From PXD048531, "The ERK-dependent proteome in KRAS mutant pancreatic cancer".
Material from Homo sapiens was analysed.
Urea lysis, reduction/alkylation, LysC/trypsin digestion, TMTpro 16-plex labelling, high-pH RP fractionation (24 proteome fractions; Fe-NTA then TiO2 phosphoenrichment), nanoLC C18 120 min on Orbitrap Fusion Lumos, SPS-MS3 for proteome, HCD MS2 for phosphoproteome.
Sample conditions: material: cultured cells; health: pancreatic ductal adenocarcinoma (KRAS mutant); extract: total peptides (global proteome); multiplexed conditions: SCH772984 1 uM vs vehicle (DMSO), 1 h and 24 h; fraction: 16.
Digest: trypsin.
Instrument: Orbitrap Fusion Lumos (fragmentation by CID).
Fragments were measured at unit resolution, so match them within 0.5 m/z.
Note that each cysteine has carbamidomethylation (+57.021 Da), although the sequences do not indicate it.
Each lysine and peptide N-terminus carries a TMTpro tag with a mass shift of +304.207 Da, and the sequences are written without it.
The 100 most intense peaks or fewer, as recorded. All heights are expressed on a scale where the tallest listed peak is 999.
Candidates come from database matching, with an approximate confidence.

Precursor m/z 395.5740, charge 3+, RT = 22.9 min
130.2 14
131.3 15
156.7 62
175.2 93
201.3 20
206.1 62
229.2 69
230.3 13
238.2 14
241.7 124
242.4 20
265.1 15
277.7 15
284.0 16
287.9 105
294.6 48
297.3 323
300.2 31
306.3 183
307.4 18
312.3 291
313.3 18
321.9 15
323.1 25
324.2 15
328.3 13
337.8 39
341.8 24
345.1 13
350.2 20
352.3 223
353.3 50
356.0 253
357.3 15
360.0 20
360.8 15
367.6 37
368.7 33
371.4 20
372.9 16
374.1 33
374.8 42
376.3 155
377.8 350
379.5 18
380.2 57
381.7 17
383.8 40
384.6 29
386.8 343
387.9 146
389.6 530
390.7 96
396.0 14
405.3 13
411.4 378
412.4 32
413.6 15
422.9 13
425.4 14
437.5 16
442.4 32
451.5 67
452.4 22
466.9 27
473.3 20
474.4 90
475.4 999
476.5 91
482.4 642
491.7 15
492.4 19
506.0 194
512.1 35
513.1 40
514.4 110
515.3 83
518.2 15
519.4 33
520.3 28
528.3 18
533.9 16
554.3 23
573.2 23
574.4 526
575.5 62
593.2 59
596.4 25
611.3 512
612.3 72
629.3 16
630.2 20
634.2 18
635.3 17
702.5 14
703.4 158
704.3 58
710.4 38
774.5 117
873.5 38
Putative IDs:
1) AVVEAVHR (99%)
Elemental formula: C46[13C]7H90N14[15N]2O14
Calculated mass: 1183.6998 Da
Intensity explained: 64%
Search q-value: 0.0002
Protein: Nonsense-mediated mRNA decay factor SMG5 (SMG5, Q9UPR3)
Position in protein: 26-33
Protein's organism: Homo sapiens
Interpreted peaks:
175.2: y1
241.7: y4 2+
287.9: b3 2+
306.3: y5 2+
312.3: y2
352.3: b4 2+
356.0: y6 2+
376.3: b1
389.6: parent-H2O 3+
411.4: y3
412.4: y3 isotope
475.4: b2
476.5: b2 isotope
482.4: y4
506.0: b7 2+
574.4: b3
575.5: b3 isotope
611.3: y5
612.3: y5 isotope
703.4: b4
704.3: b4 isotope
710.4: y6
774.5: b5
873.5: b6